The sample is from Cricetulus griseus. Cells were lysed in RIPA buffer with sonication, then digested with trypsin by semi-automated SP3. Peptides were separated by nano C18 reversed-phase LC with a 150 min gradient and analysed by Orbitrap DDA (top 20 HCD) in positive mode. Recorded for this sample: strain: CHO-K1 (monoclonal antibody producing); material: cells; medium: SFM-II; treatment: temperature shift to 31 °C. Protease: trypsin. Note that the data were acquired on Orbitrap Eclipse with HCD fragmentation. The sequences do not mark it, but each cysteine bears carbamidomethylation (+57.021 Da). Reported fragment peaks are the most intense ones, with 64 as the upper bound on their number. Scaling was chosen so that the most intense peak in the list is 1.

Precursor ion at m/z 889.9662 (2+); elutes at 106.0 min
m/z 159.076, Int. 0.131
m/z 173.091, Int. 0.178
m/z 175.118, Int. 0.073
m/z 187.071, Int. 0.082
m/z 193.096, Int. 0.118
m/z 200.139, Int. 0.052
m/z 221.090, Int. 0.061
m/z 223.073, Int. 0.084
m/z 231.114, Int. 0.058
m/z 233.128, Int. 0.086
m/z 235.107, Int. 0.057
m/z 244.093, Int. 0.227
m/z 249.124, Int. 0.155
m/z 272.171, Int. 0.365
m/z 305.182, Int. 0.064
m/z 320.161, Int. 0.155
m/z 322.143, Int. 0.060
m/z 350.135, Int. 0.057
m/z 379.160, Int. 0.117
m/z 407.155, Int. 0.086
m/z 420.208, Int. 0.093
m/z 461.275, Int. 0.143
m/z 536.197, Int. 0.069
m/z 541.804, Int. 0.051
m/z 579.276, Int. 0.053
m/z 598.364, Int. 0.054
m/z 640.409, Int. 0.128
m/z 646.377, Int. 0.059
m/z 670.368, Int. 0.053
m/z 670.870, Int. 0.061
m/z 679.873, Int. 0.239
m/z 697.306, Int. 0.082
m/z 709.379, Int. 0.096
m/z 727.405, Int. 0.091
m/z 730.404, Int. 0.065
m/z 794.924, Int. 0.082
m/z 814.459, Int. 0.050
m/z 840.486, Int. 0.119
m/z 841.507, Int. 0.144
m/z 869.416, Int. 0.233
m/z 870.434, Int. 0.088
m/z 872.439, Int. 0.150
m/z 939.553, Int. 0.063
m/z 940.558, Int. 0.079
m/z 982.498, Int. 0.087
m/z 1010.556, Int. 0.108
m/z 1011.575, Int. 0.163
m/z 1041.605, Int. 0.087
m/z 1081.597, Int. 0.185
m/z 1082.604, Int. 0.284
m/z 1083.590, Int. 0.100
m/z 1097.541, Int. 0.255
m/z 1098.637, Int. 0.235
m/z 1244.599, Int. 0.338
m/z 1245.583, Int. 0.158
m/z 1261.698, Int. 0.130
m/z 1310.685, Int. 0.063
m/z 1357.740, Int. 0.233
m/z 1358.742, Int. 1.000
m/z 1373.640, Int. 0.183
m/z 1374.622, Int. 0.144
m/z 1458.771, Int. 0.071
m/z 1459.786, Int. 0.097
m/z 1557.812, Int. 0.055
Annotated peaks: -
Peptide candidates: none found